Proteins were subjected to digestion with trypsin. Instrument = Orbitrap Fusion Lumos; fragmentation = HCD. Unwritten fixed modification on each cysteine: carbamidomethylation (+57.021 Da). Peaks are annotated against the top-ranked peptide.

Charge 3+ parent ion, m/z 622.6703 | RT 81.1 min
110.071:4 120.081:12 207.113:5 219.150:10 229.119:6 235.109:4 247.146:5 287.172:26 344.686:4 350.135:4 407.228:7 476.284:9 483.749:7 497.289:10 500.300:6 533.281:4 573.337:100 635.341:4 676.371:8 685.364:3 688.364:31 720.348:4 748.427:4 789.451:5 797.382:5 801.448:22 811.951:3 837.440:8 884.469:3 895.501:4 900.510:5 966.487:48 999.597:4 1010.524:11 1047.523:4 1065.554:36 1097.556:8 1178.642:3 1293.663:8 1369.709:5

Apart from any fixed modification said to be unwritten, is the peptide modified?
The answer is no.

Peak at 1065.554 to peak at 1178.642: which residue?
The spacing comes out at 113.088. That corresponds to leucine or isoleucine (L/I), residue mass 113.084.

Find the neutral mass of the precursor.
With 1.00728 as the proton mass, (m/z − 1.00728) × 3 = 1864.989 Da.

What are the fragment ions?
110.071 is imm. H | 120.081 is imm. F | 219.150 is a(2) | 229.119 is internal-EV | 247.146 is b(2) | 287.172 is y(5)++ | 344.686 is y(6)++ | 476.284 is y(4) | 483.749 is b(8)++ | 497.289 is b(4) | 533.281 is b(9)++ | 573.337 is y(5) | 685.364 is y(12)++ | 688.364 is y(6) | 801.448 is y(7) | 837.440 is b(7) | 900.510 is y(8) | 966.487 is b(8) | 1065.554 is b(9) | 1178.642 is b(10) | 1293.663 is b(11) | 1369.709 is y(12)

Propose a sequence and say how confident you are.
VFIHPGWEVLDPSITR (prob. 99%)

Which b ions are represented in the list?
b2, b4, b7, b8, b9, b10 and b11.

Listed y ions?
y4, y5, y6, y7, y8 and y12.

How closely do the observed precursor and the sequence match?
By calculation the m/z is 622.6685, which means an error of +2.9 ppm.